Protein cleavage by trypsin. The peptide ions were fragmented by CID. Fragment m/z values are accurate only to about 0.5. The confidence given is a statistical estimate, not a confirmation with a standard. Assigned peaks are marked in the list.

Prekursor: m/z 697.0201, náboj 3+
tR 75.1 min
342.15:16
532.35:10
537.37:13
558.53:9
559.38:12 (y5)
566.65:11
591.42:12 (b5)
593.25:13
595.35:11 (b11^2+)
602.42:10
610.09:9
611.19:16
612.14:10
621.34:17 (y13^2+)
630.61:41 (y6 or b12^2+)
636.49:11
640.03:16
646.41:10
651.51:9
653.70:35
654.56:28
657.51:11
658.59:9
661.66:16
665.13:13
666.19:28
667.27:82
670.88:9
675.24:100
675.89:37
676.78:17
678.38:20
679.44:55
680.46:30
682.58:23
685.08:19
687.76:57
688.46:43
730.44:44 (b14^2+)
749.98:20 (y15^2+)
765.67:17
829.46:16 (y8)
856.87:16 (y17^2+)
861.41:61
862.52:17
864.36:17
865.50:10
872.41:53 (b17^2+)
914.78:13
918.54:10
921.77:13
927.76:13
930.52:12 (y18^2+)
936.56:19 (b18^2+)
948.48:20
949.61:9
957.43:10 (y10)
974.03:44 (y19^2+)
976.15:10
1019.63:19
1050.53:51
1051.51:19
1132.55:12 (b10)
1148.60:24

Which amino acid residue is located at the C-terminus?
A, that is, alanine.

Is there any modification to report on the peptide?
Yes. Reportable: carbamylation on the N-terminus.

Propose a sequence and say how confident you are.
1) [Carbamyl]-VSFDVEQGARGAQAANVQKA, 0.85

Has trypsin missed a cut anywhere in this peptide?
2, located after R10 and K19.